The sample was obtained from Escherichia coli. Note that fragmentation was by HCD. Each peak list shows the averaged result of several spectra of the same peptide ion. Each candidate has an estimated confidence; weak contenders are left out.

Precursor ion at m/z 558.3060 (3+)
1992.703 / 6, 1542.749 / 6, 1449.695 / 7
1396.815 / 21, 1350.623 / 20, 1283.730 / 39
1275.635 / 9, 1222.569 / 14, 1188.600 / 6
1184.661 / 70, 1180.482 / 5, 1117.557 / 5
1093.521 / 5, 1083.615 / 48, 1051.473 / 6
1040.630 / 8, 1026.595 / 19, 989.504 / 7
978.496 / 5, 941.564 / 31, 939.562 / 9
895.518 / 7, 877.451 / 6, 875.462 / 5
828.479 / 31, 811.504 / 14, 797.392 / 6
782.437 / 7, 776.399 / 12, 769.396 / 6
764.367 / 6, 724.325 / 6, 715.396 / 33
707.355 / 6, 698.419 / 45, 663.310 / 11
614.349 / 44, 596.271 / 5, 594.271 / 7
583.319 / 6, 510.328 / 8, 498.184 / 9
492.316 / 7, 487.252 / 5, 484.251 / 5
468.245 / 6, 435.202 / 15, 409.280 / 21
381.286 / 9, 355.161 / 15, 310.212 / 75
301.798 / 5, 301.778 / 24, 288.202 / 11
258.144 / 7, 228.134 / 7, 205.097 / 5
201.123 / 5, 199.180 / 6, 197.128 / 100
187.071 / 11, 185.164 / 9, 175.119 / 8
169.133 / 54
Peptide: PVIVTGS[Phospho]QIPLAELR
Confidence: low
Other candidates: PVIVT[Phospho]GSQIPLAELR [very low]
Taxon: Escherichia coli
Assignments (best match): 169.133: a2 | 175.119: y1 | 197.128: b2 | 258.144: int(VTG) | 288.202: y2 | 310.212: b3 | 381.286: a4 | 409.280: b4 | 492.316: b5-H2O | 510.328: b5 | 698.419: y6 | 811.504: y7 | 939.562: y8